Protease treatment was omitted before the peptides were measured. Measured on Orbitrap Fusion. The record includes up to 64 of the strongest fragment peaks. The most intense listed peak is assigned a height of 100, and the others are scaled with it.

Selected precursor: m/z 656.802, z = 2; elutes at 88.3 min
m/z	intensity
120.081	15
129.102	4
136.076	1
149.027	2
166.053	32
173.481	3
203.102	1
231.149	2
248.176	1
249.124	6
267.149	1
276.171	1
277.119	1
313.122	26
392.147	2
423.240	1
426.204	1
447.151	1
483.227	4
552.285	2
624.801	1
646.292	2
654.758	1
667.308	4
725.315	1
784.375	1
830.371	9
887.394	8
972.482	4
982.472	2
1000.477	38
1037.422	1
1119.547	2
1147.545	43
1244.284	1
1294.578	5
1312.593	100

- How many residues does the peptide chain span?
  10 amino acid residues.

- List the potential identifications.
  KFFEDYGLFM(+15.99) (almost certain, 99%)

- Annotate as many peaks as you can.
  {"y1": 166.05, "y2": 313.12, "y3": 426.20, "y4": 483.23, "y5": 646.29, "y8": 1037.42, "b2": 276.17, "b3": 423.24, "b4": 552.29, "b5": 667.31, "b6": 830.37, "b7": 887.39, "b8": 1000.48, "b9": 1147.55, "y2-CH4SO": 249.12, "b8-H2O": 982.47, "a2": 248.18, "a8": 972.48, "a9": 1119.55, "prec-CH4SO++": 624.80, "prec": 1312.59, "internal FE": 277.12, "internal FED": 392.15, "Imm-F": 120.08, "Imm-Y": 136.08}

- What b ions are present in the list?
  b2, b3, b4, b5, b6, b7, b8 and b9.

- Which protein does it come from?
  Heat shock protein 75 kDa, mitochondrial (TRAP1, Q12931), residues 439 to 448.